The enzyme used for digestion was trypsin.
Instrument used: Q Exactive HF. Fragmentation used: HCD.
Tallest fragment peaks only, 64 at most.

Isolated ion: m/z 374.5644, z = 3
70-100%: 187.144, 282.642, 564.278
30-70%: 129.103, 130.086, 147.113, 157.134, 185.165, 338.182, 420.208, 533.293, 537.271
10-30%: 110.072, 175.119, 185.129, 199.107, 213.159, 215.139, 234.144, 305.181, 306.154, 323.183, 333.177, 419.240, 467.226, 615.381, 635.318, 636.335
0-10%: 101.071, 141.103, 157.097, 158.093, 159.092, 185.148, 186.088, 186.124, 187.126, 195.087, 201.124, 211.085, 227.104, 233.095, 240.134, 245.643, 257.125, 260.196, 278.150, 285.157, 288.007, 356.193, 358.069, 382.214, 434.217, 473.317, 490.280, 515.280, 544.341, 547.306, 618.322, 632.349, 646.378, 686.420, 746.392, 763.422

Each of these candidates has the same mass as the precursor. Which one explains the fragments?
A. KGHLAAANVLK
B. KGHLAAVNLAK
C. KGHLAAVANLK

A; KGHLAAANVLK.

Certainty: almost certain
Ions assigned: immonium H 110.07; y1-H2O 129.10; y1-NH3 130.09; y1 147.11; b2 186.12; b5-NH3^2 245.64; AAN internal 257.13; y2 260.20; ANV internal 285.16; b3-NH3 306.15; b3 323.18; AANV internal 356.19; b8^2 382.21; b4-NH3 419.24; b5-NH3 490.28; y5 544.34; y6 615.38; b7-NH3 632.35; y7 686.42; b8-NH3 746.39; b8 763.42